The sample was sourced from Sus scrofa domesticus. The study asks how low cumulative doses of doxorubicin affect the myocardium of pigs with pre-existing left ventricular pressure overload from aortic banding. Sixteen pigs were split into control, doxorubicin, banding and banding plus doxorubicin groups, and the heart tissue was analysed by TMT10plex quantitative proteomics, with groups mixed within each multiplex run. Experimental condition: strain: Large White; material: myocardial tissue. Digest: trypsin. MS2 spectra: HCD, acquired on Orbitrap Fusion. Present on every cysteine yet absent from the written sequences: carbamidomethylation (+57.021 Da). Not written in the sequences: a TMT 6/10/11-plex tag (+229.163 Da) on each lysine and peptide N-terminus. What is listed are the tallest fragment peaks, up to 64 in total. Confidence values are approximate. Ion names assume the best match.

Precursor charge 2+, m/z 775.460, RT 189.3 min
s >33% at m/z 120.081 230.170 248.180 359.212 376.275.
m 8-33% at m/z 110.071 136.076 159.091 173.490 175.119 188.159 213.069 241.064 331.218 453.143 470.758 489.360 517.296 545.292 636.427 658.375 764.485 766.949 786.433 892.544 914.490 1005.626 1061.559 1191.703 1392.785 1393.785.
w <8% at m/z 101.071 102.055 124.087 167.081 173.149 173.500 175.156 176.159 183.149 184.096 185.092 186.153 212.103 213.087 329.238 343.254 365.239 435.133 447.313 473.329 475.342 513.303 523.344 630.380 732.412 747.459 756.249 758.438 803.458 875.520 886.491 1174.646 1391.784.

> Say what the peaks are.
{"101.071": "imm Q", "102.055": "imm E", "120.081": "imm F", "159.091": "imm W", "230.170": "whole tag", "331.218": "a(1)+", "359.212": "b(1)+", "376.275": "y(1)+", "489.360": "y(2)+", "517.296": "a(2)+", "545.292": "b(2)+", "630.380": "a(3)+", "636.427": "y(3)+", "658.375": "b(3)+", "747.459": "y(4)-NH3+", "758.438": "a(4)+", "764.485": "y(4)+", "766.949": "parent-NH3++", "786.433": "b(4)+", "875.520": "y(5)-NH3+", "886.491": "a(5)+", "892.544": "y(5)+", "914.490": "b(5)+", "1005.626": "y(6)+", "1061.559": "b(6)+", "1174.646": "b(7)+", "1191.703": "y(7)+"}

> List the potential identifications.
EWLQQFIK (confidence 0.99)

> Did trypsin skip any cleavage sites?
It has none.

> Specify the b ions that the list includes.
b1, b2, b3, b4, b5, b6 and b7.

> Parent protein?
Ethylmalonyl-CoA decarboxylase (ECHDC1, A0A4X1UC77), residues 246 to 253.